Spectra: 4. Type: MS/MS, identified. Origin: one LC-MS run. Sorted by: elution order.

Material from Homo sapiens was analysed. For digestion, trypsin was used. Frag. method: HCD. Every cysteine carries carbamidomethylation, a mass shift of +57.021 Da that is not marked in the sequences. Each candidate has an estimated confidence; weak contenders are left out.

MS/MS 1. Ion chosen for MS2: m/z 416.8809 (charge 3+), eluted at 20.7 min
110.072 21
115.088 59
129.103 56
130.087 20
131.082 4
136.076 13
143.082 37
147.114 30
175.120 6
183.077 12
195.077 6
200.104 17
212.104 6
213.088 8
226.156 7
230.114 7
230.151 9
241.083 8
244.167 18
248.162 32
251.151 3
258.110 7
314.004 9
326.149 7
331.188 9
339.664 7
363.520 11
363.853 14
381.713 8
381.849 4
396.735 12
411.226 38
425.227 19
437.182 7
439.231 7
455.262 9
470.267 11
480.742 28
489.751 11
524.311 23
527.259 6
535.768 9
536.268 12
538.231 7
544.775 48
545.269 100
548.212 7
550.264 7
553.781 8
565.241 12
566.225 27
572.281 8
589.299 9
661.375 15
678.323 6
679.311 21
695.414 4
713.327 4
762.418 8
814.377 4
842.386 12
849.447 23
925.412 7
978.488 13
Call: AAQESTHIYTK
P(correct): 99%
Elemental formula: C54H85N15O19
Backbone bonds with an ion: 10 of 10
Protein match: Sulfite oxidase, mitochondrial (SUOX, P51687)
Protein's organism: Homo sapiens
Order not shown by the fragments: none
Peak identities: immonium H = 110.072, a2+ = 115.088, y1-H2O+ = 129.103, y1-NH3+ = 130.087, immonium Y = 136.076, b2+ = 143.082, y1+ = 147.114, AQ internal = 200.104, QE-CO internal = 230.114, y2-H2O+ = 230.151, y2+ = 248.162, HI internal = 251.151, QE internal = 258.110, STH internal = 326.149, y5++ = 331.188, y6++ = 381.713, y3+ = 411.226, y7++ = 425.227, STHI internal = 439.231, y8-H2O++ = 480.742, y8++ = 489.751, y4+ = 524.311, y9-H2O++ = 544.775, y9-NH3++ = 545.269, y9++ = 553.781, y10++ = 589.299, y5+ = 661.375, y6+ = 762.418, y7+ = 849.447, y8+ = 978.488

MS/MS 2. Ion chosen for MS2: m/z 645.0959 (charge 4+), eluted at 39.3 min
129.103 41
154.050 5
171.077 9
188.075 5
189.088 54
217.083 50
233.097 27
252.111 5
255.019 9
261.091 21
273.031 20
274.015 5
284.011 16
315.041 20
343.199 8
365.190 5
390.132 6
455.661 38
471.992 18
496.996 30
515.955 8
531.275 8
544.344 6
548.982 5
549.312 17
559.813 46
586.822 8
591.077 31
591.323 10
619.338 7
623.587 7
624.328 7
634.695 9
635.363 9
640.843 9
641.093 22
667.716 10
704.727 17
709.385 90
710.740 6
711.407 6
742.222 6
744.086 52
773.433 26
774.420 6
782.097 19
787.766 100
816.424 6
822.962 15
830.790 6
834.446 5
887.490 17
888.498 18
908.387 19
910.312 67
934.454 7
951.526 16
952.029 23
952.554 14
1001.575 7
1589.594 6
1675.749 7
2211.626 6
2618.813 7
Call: SEMTQVKEVKGLEWRTGAISTAR
P(correct): 99%
Elemental formula: C110H185N33O36S
Backbone bonds with an ion: 11 of 22
Protein match: Sulfite oxidase, mitochondrial (SUOX, P51687)
Protein's organism: Homo sapiens
Order not shown by the fragments: T4-Q5, G11-L12, W14-R23
Peak identities: a2+ = 189.088, b2+ = 217.083, MT internal = 233.097, EM internal = 261.091, TGAI internal = 343.199, y14+++ = 515.955, y15+++ = 548.982, y10++ = 559.813, y21++++ = 591.077, y21++++ M+1 = 591.323, y11++ = 624.328, y17+++ = 634.695, precursor-NH3++++ = 640.843, precursor-NH3++++ M+1 = 641.093, y18+++ = 667.716, y13++ = 709.385, y20+++ = 744.086, y14++ = 773.433, y21+++ = 787.766, y15++ = 822.962, y22+++ = 830.790, y16++ = 887.490, y17++ = 951.526, y17++ M+1 = 952.029

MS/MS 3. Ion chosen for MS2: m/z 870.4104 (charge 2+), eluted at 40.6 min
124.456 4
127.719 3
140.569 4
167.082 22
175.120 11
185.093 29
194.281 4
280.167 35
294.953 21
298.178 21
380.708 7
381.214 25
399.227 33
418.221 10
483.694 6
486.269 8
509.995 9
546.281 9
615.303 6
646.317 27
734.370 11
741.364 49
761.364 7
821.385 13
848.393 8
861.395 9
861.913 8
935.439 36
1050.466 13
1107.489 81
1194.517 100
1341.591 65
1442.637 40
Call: PSLTFSGDNSSTQGWR
P(correct): 99%
Elemental formula: C74H110N22O27
Backbone bonds with an ion: 9 of 15
Protein match: Sulfite oxidase, mitochondrial (SUOX, P51687)
Protein's organism: Homo sapiens
Order not shown by the fragments: P1-S2, F5-S6, N9-T12, G14-W15
Peak identities: b2-H2O+ = 167.082, y1+ = 175.120, b2+ = 185.093, b3-H2O+ = 280.167, b3+ = 298.178, b4-H2O+ = 381.214, b4+ = 399.227, y3+ = 418.221, y4+ = 546.281, precursor-H2O++ = 861.395, y8+ = 935.439, y9+ = 1050.466, y10+ = 1107.489, y12+ = 1341.591, y13+ = 1442.637

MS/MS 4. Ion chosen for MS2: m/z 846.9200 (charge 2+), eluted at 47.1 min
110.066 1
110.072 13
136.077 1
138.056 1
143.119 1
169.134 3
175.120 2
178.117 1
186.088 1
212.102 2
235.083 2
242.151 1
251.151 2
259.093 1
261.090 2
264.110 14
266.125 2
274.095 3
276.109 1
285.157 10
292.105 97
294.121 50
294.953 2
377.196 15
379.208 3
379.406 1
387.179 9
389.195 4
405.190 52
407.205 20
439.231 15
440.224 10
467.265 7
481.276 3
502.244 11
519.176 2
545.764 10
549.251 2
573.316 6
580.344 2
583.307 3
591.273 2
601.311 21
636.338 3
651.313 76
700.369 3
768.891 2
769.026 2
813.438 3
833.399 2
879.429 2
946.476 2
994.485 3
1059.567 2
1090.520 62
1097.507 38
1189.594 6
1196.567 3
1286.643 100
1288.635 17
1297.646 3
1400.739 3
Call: (+42.01)-NHLPVPNLDPDTYR
P(correct): 90%
Elemental formula: C75H113N21O24
Backbone bonds with an ion: 9 of 13
Protein match: Sulfite oxidase, mitochondrial (SUOX, P51687)
Protein's organism: Homo sapiens
Order not shown by the fragments: P6-N7, L8-D9, P10-D11, T12-Y13
Peak identities: immonium H = 110.072, immonium Y = 136.077, y1+ = 175.120, PN internal = 212.102, HL internal = 251.151, a2+ = 266.125, b2-H2O+ = 276.109, b2+ = 294.121, a3+ = 379.208, b3-H2O+ = 389.195, b3+ = 407.205, y3+ = 439.231, y9++ = 545.764, PVPNLD internal = 636.338, y5+ = 651.313, y13++ = 768.891, y7+ = 879.429, y9+ = 1090.520, y10+ = 1189.594, y11+ = 1286.643